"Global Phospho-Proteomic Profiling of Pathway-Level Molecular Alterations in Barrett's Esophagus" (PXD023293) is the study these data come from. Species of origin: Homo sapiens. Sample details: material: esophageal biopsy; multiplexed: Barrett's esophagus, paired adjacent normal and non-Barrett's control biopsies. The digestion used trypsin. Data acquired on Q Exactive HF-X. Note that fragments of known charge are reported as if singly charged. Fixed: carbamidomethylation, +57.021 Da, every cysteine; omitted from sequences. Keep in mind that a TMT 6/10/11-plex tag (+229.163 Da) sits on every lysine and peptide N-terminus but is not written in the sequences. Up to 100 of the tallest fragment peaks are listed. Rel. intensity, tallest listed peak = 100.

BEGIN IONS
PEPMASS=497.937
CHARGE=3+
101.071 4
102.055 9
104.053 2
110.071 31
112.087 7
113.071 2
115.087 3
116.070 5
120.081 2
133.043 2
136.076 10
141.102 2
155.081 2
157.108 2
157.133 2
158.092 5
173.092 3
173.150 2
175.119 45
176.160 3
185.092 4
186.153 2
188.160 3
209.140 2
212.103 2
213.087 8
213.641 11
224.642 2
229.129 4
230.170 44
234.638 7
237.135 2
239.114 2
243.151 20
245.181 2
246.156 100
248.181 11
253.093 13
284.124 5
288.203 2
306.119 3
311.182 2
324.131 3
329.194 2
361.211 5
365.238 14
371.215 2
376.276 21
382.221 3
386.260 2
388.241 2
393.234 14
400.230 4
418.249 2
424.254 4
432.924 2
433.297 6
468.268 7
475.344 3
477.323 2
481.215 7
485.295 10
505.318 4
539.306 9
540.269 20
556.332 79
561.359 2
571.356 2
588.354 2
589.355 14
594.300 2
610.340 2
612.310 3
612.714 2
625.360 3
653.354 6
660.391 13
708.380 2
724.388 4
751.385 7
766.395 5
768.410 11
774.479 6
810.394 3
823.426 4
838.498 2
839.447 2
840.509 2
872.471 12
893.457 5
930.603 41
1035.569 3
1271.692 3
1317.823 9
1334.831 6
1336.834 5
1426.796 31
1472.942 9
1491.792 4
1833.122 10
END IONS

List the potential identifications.
- YM(ox)LAPDAPGRR [near certain]

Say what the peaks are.
556.332 (y5), 175.119 (y1), 230.170 (cleaved tag), 540.269 (b2), 243.151 (y4^2+), 393.234 (b1), 365.238 (a1), 589.355 (b3-CH4SO), 660.391 (b4-CH4SO), 872.471 (b6-CH4SO), 768.410 (y7), 136.076 (Y immonium), 485.295 (y4), 539.306 (y5-NH3), 112.087 (R-NH3 immonium), 468.268 (y4-NH3), 234.638 (y4-NH3^2+), 751.385 (y7-NH3), 653.354 (b3), 158.092 (y1-NH3), 284.124 (internal-APD), 724.388 (b4), 1491.792 (precursor), 625.360 (a3), 382.221 (internal-APGR), 1035.569 (y10-CH4SO), 371.215 (y3-NH3), 388.241 (y3), 594.300 (internal-PDAPGR), 104.053 (M immonium), 157.108 (y1-H2O), 311.182 (internal-PGR), 839.447 (y8)

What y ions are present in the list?
y1, y3, y4, y5, y7 and y8.